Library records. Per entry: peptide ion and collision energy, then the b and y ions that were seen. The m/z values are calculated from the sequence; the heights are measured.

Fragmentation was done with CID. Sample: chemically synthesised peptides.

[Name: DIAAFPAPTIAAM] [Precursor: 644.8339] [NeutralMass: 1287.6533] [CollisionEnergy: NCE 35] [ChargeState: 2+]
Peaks
221.095 | 4 y2
229.118 | 5 b2
292.133 | 3 y3
300.155 | 12 b3
371.193 | 24 b4
405.217 | 4 y4
506.264 | 1 y5
518.261 | 65 b5
603.317 | 24 y6
615.314 | 3 b6
674.354 | 3 y7
686.351 | 16 b7
771.407 | 100 y8
783.404 | 1 b8
884.451 | 5 b9
918.475 | 30 y9
989.512 | 4 y10
997.535 | 9 b10
1060.550 | 2 y11
1068.572 | 17 b11
1139.609 | 24 b12

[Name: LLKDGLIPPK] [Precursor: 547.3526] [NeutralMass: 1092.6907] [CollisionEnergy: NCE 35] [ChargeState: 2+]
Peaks
227.175 | 4 b2
244.166 | 15 y2
264.163 | 1 b5++
284.197 | 1 y5++
341.218 | 100 y3
355.270 | 2 b3
370.221 | 1 y7++
377.247 | 1 b7++
425.773 | 8 b8++
434.269 | 56 y8++
454.302 | 5 y4
470.297 | 8 b4
474.300 | 2 b9++
490.811 | 24 y9++
527.319 | 27 b5
567.386 | 2 y5
624.408 | 12 y6
640.403 | 8 b6
739.435 | 29 y7
753.487 | 70 b7
850.540 | 7 b8
867.530 | 29 y8
947.592 | 4 b9
980.614 | 2 y9

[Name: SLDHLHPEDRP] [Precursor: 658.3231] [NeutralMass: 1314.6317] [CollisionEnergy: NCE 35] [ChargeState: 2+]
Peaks
201.123 | 2 b2
272.172 | 17 y2
387.199 | 22 y3
432.222 | 5 y7++
453.209 | 17 b4
465.227 | 4 b8++
500.752 | 49 y8++
516.241 | 17 y4
522.741 | 18 b9++
558.265 | 23 y9++
566.293 | 47 b5
600.791 | 41 b10++
613.294 | 100 y5
614.807 | 7 y10++
703.352 | 41 b6
750.353 | 96 y6
863.437 | 27 y7
929.448 | 29 b8
1000.496 | 1 y8
1044.474 | 12 b9
1115.523 | 8 y9

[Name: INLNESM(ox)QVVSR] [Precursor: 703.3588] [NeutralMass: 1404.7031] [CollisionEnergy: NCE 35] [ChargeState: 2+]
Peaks
228.134 | 24 b2
262.151 | 50 y2
341.218 | 12 b3
361.219 | 68 y3
455.261 | 11 b4
460.288 | 26 y4
476.232 | 2 y8++
533.253 | 6 y9++
584.304 | 28 b5
588.346 | 32 y5
589.795 | 90 y10++
646.817 | 25 y11++
671.336 | 32 b6
735.382 | 25 y6
818.371 | 12 b7
822.414 | 100 y7
946.430 | 12 b8
951.456 | 61 y8
1045.498 | 41 b9
1065.499 | 92 y9
1144.567 | 48 b10
1178.583 | 45 y10
1231.599 | 9 b11
1292.626 | 2 y11

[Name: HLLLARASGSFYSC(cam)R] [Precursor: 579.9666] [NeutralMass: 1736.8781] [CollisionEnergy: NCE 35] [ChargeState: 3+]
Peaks
175.119 | 1 y1
239.163 | 1 b4++
251.150 | 15 b2
293.126 | 1 y4++
335.150 | 1 y2
352.732 | 2 b6++
364.234 | 3 b3
366.660 | 1 y5++
388.250 | 1 b7++
410.176 | 1 y6++
422.182 | 2 y3
438.687 | 1 y7++
460.277 | 1 b9++
477.318 | 2 b4
482.203 | 1 y8++
503.793 | 2 b10++
517.722 | 2 y9++
548.355 | 3 b5
585.245 | 2 y4
595.772 | 1 y10++
631.291 | 6 y11++
687.833 | 11 y12++
702.375 | 2 b13++
704.457 | 2 b6
744.375 | 100 y13++
775.494 | 1 b7
782.390 | 2 b14++
800.917 | 38 y14++
819.345 | 2 y6
876.367 | 1 y7
919.547 | 1 b9
963.399 | 1 y8
1006.579 | 1 b10
1034.436 | 1 y9
1153.648 | 1 b11
1261.574 | 1 y11

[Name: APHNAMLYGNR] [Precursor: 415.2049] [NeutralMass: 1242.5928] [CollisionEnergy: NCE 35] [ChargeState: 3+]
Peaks
145.085 | 1 y2++
169.097 | 1 b2
175.119 | 1 y1
210.603 | 1 b4++
246.122 | 3 b5++
255.127 | 53 y4++
289.162 | 6 y2
306.156 | 1 b3
311.642 | 39 b6++
311.669 | 39 y5++
346.183 | 76 y3
368.184 | 42 b7++
377.189 | 4 y6++
420.199 | 1 b4
449.716 | 22 b8++
469.729 | 1 y8++
478.226 | 2 b9++
491.236 | 3 b5
509.247 | 100 y4
535.248 | 1 b10++
538.259 | 2 y9++
622.277 | 47 b6
622.331 | 47 y5
735.361 | 25 b7
753.371 | 1 y6
898.424 | 1 b8

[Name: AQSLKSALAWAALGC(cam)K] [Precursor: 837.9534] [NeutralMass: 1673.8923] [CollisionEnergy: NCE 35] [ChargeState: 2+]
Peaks
287.135 | 3 b3
307.143 | 4 y2
364.165 | 7 y3
400.219 | 4 b4
400.237 | 4 b8++
477.249 | 6 y4
495.266 | 1 y9++
528.314 | 4 b5
548.286 | 12 y5
564.314 | 4 b11++
574.300 | 5 y11++
615.346 | 14 b6
619.323 | 18 y6
638.348 | 9 y12++
656.375 | 6 b13++
686.383 | 5 b7
694.890 | 10 y13++
738.406 | 18 y14++
764.901 | 16 b15++
799.467 | 17 b8
802.435 | 26 y15++
805.403 | 100 y7
870.504 | 7 b9
876.440 | 19 y8
989.524 | 23 y9
1056.584 | 8 b10
1060.561 | 22 y10
1127.621 | 8 b11
1147.593 | 38 y11
1198.658 | 3 b12
1275.688 | 17 y12
1311.742 | 11 b13
1368.763 | 3 b14
1388.772 | 2 y13
1475.804 | 8 y14
1528.794 | 7 b15

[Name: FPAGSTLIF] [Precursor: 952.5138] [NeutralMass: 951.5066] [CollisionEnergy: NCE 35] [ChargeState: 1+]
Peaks
316.166 | 1 b3
373.187 | 3 b4
392.254 | 1 y3
460.219 | 5 b5
493.302 | 1 y4
561.267 | 6 b6
580.334 | 1 y5
637.356 | 1 y6
674.351 | 43 b7
708.393 | 2 y7
787.435 | 100 b8
805.445 | 9 y8

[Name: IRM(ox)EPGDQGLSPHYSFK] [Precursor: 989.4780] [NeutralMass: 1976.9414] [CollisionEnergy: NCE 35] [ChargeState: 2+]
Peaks
294.181 | 1 y2
381.213 | 6 y3
417.228 | 1 b3
472.219 | 1 b8++
518.267 | 3 y9++
544.277 | 11 y4
546.270 | 13 b4
557.271 | 4 b10++
582.296 | 1 y10++
639.809 | 1 y11++
643.323 | 3 b5
649.314 | 2 b12++
668.320 | 1 y12++
681.336 | 6 y5
700.345 | 3 b6
716.846 | 2 y13++
717.843 | 14 b13++
778.388 | 38 y6
781.368 | 3 y14++
799.375 | 14 b14++
815.372 | 100 b7
842.891 | 25 b15++
865.420 | 16 y7
916.425 | 28 b16++
932.936 | 4 y16++
943.430 | 12 b8
978.504 | 3 y8
1000.452 | 2 b9
1035.526 | 8 y9
1113.536 | 16 b10
1163.584 | 56 y10
1200.568 | 24 b11
1278.611 | 3 y11
1297.620 | 3 b12
1335.633 | 1 y12
1432.686 | 30 y13
1434.679 | 11 b13
1561.728 | 4 y14
1597.743 | 12 b14
1684.775 | 1 b15
1708.764 | 3 y15
1831.843 | 1 b16

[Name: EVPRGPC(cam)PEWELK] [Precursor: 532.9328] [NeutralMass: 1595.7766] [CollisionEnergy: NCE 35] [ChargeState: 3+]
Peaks
229.118 | 5 b2
260.197 | 3 y2
270.150 | 1 b5++
288.163 | 1 y4++
398.692 | 1 b7++
401.211 | 39 y6++
447.219 | 1 b8++
481.226 | 1 y7++
482.272 | 1 b4
511.740 | 1 b9++
558.263 | 4 y9++
575.319 | 4 y4
636.314 | 6 y10++
636.346 | 6 b6
669.301 | 1 b11++
684.840 | 83 y11++
704.361 | 1 y5
725.843 | 1 b12++
734.374 | 1 y12++
796.377 | 1 b7
801.414 | 100 y6
961.445 | 1 y7
1058.498 | 1 y8

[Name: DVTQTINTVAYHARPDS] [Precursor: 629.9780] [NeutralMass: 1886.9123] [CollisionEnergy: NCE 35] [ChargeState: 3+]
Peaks
215.103 | 7 b2
221.077 | 1 y2
237.619 | 1 y4++
273.138 | 1 y5++
316.150 | 6 b3
318.130 | 1 y3
341.667 | 1 y6++
423.199 | 1 y7++
444.209 | 2 b4
458.717 | 8 y8++
474.231 | 1 y4
508.251 | 2 y9++
545.257 | 8 b5
545.268 | 8 y5
558.775 | 100 y10++
615.797 | 10 y11++
658.341 | 2 b6
672.333 | 31 b12++
672.339 | 31 y12++
682.327 | 1 y6
707.852 | 1 b13++
722.863 | 62 y13++
772.384 | 1 b7
785.902 | 1 b14++
786.892 | 19 y14++
837.416 | 100 y15++
845.390 | 1 y7
873.431 | 1 b8
891.942 | 3 b16++
916.427 | 2 y8
972.500 | 1 b9
1015.496 | 1 y9
1043.537 | 1 b10
1116.543 | 1 y10
1206.600 | 1 b11
1230.586 | 1 y11
1343.659 | 1 b12
1343.670 | 1 y12
1414.696 | 1 b13
1444.718 | 1 y13